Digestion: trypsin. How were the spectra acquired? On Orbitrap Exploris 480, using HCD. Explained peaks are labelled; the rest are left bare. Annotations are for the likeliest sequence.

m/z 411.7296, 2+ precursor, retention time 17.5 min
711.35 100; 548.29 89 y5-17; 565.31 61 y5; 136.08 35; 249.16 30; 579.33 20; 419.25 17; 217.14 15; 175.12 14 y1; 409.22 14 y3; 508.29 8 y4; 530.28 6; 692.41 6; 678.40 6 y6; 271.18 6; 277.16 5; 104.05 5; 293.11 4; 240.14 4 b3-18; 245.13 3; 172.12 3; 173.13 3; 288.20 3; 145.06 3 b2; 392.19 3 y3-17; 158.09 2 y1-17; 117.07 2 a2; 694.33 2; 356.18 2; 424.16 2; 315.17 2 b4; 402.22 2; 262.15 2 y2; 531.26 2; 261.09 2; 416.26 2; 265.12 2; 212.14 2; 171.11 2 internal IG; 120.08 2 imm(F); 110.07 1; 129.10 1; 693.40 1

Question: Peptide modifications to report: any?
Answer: Nope.

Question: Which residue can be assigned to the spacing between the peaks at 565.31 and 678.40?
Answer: Peak-to-peak difference 113.09; matches leucine or isoleucine (L/I), residue mass 113.08.

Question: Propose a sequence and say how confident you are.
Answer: GSIGVFSR (prob. 0.99)

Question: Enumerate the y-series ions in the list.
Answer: y1, y2, y3, y4, y5 and y6.

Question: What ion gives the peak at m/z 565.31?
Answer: That peak, m/z 565.31, is y5: the last 5 residues (GVFSR), charge 1+.

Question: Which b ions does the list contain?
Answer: b2 and b4.

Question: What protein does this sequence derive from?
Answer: Succinate-CoA ligase (ADP-forming) (DEACI_2823, A0A8S0W4H0), residues 153 to 160.